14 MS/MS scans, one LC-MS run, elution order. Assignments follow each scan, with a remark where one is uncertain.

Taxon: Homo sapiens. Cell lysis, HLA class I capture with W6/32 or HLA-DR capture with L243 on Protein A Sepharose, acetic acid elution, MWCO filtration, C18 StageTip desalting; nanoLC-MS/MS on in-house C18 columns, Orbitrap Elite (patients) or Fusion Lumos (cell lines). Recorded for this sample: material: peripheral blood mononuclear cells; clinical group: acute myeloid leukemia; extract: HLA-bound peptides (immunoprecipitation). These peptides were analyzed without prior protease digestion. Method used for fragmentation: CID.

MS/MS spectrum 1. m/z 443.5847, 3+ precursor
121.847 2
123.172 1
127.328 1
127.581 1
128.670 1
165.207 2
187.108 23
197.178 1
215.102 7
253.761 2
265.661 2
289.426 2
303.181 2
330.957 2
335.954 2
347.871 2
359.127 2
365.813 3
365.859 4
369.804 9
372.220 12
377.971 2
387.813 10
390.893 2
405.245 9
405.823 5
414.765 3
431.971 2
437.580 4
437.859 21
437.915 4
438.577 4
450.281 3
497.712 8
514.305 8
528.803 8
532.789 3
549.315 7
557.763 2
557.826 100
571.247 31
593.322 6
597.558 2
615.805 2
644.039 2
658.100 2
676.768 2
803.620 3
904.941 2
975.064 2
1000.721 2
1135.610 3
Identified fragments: 187.108 [a2], 215.102 [b2], 372.220 [y9³⁺], 405.245 [y10³⁺], 414.765 [y6²⁺], 437.580 [prec-H2O³⁺], 437.915 [prec-NH3³⁺], 450.281 [y7²⁺], 514.305 [y8²⁺], 549.315 [y9-NH3²⁺], 557.826 [y9²⁺]
Peptide: DVSQAQRQIKR
Conf.: fairly confident, 90%

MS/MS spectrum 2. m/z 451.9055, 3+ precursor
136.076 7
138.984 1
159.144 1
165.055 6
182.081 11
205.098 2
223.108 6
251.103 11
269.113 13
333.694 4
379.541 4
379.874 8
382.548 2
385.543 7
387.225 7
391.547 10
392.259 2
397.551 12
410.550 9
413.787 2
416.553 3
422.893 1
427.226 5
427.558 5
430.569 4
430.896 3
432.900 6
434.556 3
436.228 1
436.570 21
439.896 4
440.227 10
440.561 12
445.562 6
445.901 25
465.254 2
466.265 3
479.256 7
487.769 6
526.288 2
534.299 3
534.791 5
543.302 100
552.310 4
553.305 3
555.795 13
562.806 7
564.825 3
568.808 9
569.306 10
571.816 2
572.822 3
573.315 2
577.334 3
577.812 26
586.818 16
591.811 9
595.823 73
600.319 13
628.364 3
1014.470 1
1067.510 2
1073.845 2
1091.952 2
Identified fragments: 136.076 [Imm-Y], 182.081 [y1], 251.103 [y2-H2O], 269.113 [y2], 333.694 [b7²⁺], 432.900 [y11³⁺], 445.901 [prec-H2O³⁺], 479.256 [b9²⁺], 534.299 [b10-H2O²⁺], 534.791 [b10-NH3²⁺], 543.302 [b10²⁺], 562.806 [y9-H2O²⁺], 577.812 [b11-H2O²⁺], 586.818 [b11²⁺], 591.811 [y10-NH3²⁺], 600.319 [y10²⁺]
Peptide: GPGARARYQKSY
Conf.: confident, 99%

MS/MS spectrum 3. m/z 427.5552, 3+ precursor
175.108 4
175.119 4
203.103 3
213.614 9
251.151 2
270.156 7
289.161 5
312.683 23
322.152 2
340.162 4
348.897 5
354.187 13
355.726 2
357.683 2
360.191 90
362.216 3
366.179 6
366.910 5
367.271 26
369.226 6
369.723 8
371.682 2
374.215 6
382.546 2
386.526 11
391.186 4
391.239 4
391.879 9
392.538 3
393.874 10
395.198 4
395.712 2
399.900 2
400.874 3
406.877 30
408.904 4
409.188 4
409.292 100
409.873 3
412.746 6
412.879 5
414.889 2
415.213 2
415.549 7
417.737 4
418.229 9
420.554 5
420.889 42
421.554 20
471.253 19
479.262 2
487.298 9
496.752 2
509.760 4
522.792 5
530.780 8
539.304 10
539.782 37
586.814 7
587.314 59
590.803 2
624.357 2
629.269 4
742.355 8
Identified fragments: 175.108 [a2], 175.119 [y1], 203.103 [b2], 213.614 [y3²⁺], 270.156 [y4²⁺], 289.161 [y2], 322.152 [b3-H2O], 340.162 [b3], 360.191 [y9³⁺], 362.216 [y6²⁺], 371.682 [b7²⁺], 393.874 [y10³⁺], 421.554 [prec-H2O³⁺], 471.253 [y8²⁺], 496.752 [b9²⁺], 530.780 [y9-H2O²⁺], 539.304 [y4], 539.782 [y9²⁺], 629.269 [b6], 742.355 [b7]
Peptide: TTHSMALIHNR
Conf.: confident, 99%

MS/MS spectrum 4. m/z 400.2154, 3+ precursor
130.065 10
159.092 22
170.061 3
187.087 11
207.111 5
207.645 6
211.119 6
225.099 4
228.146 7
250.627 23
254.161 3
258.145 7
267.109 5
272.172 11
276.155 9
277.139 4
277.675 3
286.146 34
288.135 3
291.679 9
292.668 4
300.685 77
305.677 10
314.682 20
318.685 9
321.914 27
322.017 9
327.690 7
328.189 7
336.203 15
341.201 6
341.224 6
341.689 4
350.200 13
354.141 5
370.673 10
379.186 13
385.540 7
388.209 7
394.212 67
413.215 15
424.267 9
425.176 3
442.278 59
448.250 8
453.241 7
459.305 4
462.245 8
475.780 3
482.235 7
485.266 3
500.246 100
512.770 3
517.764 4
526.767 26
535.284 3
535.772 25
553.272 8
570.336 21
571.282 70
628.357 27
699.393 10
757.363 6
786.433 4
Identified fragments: 159.092 [Imm-W], 207.111 [y3²⁺], 211.119 [b2-NH3], 225.099 [SH internal], 228.146 [b2], 250.627 [y4²⁺], 258.145 [y2-H2O], 267.109 [HE internal], 276.155 [y2], 277.139 [y5-H2O²⁺], 286.146 [y5²⁺], 288.135 [TW internal], 305.677 [b5-H2O²⁺], 314.682 [b5²⁺], 341.689 [b6-NH3²⁺], 350.200 [b6²⁺], 354.141 [SHE internal], 370.673 [y6-NH3²⁺], 379.186 [y6²⁺], 394.212 [prec-H2O³⁺], 413.215 [y3], 424.267 [b4-H2O], 425.176 [ASHE internal], 442.278 [b4], 453.241 [b8-H2O²⁺], 462.245 [b8²⁺], 482.235 [y4-H2O], 500.246 [y4], 517.764 [b9-H2O²⁺], 526.767 [b9²⁺], 553.272 [y5-H2O], 571.282 [y5], 628.357 [b5], 699.393 [b6], 757.363 [y6], 786.433 [b7]
Peptide: ARLTWASHEK
Conf.: confident, 99%

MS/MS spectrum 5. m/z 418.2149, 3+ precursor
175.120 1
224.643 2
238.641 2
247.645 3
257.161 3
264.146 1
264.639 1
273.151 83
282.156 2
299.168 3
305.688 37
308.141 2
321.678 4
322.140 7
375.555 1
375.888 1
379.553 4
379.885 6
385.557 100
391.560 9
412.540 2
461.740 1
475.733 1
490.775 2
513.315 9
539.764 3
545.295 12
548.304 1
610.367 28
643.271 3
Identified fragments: 175.120 [y1], 257.161 [y5²⁺], 305.688 [y6²⁺], 412.540 [prec-NH3³⁺], 513.315 [y5], 610.367 [y6], 643.271 [b8]
Peptide: PGEGGTGSPGPALR
Conf.: tentative, 60%

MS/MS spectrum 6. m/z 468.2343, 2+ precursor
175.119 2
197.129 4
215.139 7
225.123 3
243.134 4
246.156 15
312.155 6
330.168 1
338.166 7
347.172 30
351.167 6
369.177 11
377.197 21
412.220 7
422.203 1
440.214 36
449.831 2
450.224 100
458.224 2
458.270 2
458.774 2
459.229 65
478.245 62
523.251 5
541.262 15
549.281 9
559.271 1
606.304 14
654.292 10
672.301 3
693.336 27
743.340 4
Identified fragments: 175.119 [y1], 215.139 [a2], 225.123 [b2-H2O], 243.134 [b2], 246.156 [y2], 312.155 [b3-H2O], 330.168 [b3], 338.166 [y7-H2O²⁺], 347.172 [y7²⁺], 369.177 [b4-H2O], 377.197 [y3], 440.214 [b5-H2O], 458.224 [b5], 459.229 [prec-H2O²⁺], 478.245 [y4], 541.262 [b6-H2O], 549.281 [y5], 559.271 [b6], 606.304 [y6], 672.301 [b7-H2O], 693.336 [y7], 743.340 [b8-H2O]
Peptide: ELSGATMAR
Conf.: confident, 99%

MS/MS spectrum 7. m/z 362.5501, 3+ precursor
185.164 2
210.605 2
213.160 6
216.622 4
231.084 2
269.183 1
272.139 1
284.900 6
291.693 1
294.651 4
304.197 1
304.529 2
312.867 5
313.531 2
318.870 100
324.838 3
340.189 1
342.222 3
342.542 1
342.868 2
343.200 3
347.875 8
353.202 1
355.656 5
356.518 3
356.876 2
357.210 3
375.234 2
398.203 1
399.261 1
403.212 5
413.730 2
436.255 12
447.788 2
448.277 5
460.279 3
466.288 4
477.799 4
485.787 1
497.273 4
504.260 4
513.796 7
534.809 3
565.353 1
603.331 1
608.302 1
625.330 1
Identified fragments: 291.693 [b5²⁺], 342.222 [b6²⁺], 353.202 [b3-NH3], 356.876 [prec-NH3³⁺], 403.212 [y3], 460.279 [b8-NH3²⁺], 466.288 [b4-NH3], 504.260 [y4], 565.353 [b5-NH3], 603.331 [y5]
Peptide: RRGLVTPRM
Conf.: fairly confident, 90%

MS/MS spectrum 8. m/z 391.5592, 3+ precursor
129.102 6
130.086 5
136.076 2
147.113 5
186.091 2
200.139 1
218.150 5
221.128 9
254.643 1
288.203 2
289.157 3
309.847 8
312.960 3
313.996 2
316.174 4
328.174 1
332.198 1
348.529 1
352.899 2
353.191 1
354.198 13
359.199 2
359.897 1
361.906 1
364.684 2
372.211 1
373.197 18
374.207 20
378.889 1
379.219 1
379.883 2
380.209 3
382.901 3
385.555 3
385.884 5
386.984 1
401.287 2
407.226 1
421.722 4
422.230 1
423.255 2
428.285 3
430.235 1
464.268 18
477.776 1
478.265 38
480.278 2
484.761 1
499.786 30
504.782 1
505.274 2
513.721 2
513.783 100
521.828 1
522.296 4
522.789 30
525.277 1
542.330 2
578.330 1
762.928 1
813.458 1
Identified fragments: 129.102 [y1-H2O], 130.086 [y1-NH3], 147.113 [y1], 200.139 [y2-H2O], 218.150 [y2], 316.174 [b5²⁺], 328.174 [b3], 364.684 [b6-NH3²⁺], 373.197 [b6²⁺], 385.555 [prec-H2O³⁺], 385.884 [prec-NH3³⁺], 421.722 [b7²⁺], 423.255 [y7²⁺], 428.285 [y4], 478.265 [b8²⁺], 480.278 [y8²⁺], 504.782 [b9-H2O²⁺], 505.274 [b9-NH3²⁺], 513.783 [b9²⁺], 542.330 [y5]
Peptide: GRNFRNPLAK
Conf.: confident, 99%

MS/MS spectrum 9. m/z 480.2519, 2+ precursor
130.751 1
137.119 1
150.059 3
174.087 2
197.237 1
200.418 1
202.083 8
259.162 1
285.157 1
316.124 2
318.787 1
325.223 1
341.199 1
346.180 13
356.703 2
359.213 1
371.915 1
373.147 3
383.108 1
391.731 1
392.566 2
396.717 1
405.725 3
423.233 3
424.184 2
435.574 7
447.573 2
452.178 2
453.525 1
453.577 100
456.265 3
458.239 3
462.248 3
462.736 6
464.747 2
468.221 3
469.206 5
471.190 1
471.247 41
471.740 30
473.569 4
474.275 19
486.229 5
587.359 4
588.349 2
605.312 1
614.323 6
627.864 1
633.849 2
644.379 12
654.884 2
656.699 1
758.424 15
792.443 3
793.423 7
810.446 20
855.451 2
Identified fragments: 150.059 [y1], 174.087 [a2], 202.083 [b2], 285.157 [NGI internal], 316.124 [b3], 325.223 [KPV internal], 346.180 [y3], 373.147 [b4], 396.717 [b8-H2O²⁺], 405.725 [b8²⁺], 423.233 [y8²⁺], 456.265 [y4-H2O], 458.239 [a5], 468.221 [b5-H2O], 469.206 [b5-NH3], 471.247 [prec-H2O²⁺], 471.740 [prec-NH3²⁺], 474.275 [y4], 486.229 [b5], 587.359 [y5], 614.323 [b6], 644.379 [y6], 758.424 [y7], 792.443 [b8-H2O], 793.423 [b8-NH3], 810.446 [b8]
Peptide: NSNGIKPVM
Conf.: confident, 99%

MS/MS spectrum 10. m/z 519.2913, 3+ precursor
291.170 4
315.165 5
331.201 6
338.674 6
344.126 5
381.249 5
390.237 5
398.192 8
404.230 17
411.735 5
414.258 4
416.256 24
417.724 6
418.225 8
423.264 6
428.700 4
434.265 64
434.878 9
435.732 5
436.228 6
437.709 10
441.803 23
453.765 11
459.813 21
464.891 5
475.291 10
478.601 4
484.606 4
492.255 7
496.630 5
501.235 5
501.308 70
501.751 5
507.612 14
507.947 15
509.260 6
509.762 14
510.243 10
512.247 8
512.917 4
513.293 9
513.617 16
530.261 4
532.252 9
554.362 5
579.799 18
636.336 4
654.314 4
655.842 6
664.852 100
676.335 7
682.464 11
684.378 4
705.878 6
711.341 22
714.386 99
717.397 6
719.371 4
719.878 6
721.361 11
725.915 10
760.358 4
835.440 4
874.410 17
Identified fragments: 381.249 [b4-NH3], 414.258 [b8-H2O²⁺], 423.264 [b8²⁺], 428.700 [y8-H2O²⁺], 437.709 [y8²⁺], 501.751 [y9²⁺], 513.293 [prec-H2O³⁺], 513.617 [prec-NH3³⁺], 530.261 [y10²⁺], 554.362 [b6], 579.799 [y11²⁺], 636.336 [y12²⁺], 654.314 [y6], 655.842 [y13-H2O²⁺], 664.852 [y13²⁺], 682.464 [b7], 705.878 [y14-NH3²⁺], 711.341 [y7], 714.386 [y14²⁺], 717.397 [b14-NH3²⁺], 725.915 [b14²⁺], 874.410 [y8]
Peptide: KVGIVGKYGTRYGAS
Conf.: confident, 99%

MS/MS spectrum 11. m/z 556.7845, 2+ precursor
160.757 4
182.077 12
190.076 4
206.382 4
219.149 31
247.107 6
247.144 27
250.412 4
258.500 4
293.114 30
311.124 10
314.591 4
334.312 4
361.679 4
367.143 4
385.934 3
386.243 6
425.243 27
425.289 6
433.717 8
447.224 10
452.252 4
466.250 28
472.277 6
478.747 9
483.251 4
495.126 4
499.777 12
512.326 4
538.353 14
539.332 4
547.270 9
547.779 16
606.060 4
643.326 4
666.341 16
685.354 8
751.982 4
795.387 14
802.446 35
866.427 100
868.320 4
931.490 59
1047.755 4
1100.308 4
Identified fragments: 219.149 [a2], 247.144 [b2], 293.114 [y2-H2O], 311.124 [y2], 433.717 [y7²⁺], 447.224 [b4], 466.250 [b8²⁺], 483.251 [y8²⁺], 547.779 [prec-H2O²⁺], 666.341 [y5], 795.387 [y6], 802.446 [b7], 866.427 [y7], 931.490 [b8]
Peptide: FVAEQKVEY
Conf.: confident, 99%

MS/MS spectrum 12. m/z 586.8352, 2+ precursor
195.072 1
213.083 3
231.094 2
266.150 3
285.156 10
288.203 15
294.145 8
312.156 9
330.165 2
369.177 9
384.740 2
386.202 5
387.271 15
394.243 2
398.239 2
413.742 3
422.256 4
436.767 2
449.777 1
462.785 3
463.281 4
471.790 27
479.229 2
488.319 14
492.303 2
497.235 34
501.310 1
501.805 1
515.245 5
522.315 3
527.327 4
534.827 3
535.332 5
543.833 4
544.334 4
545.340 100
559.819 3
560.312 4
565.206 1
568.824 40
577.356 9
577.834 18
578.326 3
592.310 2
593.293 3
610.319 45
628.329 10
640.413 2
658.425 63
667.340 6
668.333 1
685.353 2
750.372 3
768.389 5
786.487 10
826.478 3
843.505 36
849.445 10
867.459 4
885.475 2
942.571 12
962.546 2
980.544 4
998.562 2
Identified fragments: 231.094 [b2], 285.156 [VGQ internal], 288.203 [y2], 312.156 [b3-H2O], 330.165 [b3], 369.177 [b4-H2O], 384.740 [y7-H2O²⁺], 386.202 [TVGQ internal], 387.271 [y3], 398.239 [VGQL internal], 413.742 [y8-NH3²⁺], 422.256 [y8²⁺], 462.785 [y9-H2O²⁺], 463.281 [y9-NH3²⁺], 471.790 [y9²⁺], 488.319 [y4], 497.235 [b5-H2O], 515.245 [b5], 522.315 [y10²⁺], 527.327 [y5-H2O], 545.340 [y5], 577.834 [prec-H2O²⁺], 578.326 [prec-NH3²⁺], 610.319 [b6-H2O], 628.329 [b6], 640.413 [y6-H2O], 658.425 [y6], 667.340 [b7-H2O], 685.353 [b7], 768.389 [b8-H2O], 786.487 [y7], 826.478 [y8-NH3], 843.505 [y8], 867.459 [b9-H2O], 885.475 [b9], 942.571 [y9], 980.544 [b10-H2O]
Peptide: ETVGQLGTVLR
Conf.: confident, 99%

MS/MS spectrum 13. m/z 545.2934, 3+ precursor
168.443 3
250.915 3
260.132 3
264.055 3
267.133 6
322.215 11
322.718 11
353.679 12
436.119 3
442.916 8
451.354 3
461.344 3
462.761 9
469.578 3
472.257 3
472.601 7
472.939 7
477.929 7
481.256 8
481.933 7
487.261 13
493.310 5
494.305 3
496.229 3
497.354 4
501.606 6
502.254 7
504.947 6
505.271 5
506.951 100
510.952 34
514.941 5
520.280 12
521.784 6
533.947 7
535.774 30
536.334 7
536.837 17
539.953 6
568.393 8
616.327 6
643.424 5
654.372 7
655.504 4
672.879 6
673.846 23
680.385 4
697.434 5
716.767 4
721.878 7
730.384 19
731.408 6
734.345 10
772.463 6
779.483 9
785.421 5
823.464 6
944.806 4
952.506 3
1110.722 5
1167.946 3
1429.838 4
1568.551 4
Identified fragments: 322.215 [y6²⁺], 496.229 [b8²⁺], 506.951 [y13³⁺], 643.424 [y6], 673.846 [b11²⁺], 721.878 [b12-NH3²⁺], 730.384 [b12²⁺], 731.408 [y12²⁺], 734.345 [b6], 772.463 [y7]
Peptide: DGERLYQEARKIVG
Conf.: fairly confident, 90%

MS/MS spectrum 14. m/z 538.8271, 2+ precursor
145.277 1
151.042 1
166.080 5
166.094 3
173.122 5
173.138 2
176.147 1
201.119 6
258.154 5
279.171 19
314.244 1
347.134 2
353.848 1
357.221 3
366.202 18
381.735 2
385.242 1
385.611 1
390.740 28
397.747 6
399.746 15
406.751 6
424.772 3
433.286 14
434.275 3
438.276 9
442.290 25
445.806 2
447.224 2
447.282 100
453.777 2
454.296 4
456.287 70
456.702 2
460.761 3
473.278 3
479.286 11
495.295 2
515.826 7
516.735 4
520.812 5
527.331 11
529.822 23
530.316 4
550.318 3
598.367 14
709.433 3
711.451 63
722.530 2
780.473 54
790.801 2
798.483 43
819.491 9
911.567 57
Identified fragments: 258.154 [b2], 279.171 [y2], 357.221 [b3], 366.202 [y3], 385.242 [LALS internal], 390.740 [b8-H2O²⁺], 399.746 [b8²⁺], 447.282 [b9-H2O²⁺], 456.287 [b9²⁺], 479.286 [y4], 527.331 [b5], 529.822 [prec-H2O²⁺], 530.316 [prec-NH3²⁺], 550.318 [y5], 598.367 [b6], 711.451 [b7], 780.473 [b8-H2O], 798.483 [b8], 819.491 [y8], 911.567 [b9]
Peptide: TRVGLALSLF
Conf.: confident, 99%